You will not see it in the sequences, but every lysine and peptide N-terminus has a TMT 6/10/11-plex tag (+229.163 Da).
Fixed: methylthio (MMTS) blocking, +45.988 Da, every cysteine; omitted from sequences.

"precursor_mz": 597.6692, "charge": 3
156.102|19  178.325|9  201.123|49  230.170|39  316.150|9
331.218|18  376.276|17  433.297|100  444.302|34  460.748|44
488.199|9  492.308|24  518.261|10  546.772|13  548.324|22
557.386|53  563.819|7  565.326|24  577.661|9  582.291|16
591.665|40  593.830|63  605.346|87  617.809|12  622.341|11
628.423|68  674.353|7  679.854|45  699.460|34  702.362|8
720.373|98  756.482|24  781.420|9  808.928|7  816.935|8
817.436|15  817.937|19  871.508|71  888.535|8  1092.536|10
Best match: no reliable match
Observed mass: 1789.986 Da

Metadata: The sample was taken from Mus musculus. The study asks how the natural compound Corylin delays aging in mice, using proteome, phosphoproteome and lysine acetylome profiling of quadriceps, kidney and liver from male and female mice. Young, aged, and aged Corylin-treated mice are compared, with samples multiplexed by TMT 10-plex labeling alongside a pooled reference channel. These runs are the phosphoproteome part. Enzymatic digestion was performed using trypsin. MS used: Orbitrap Fusion Lumos.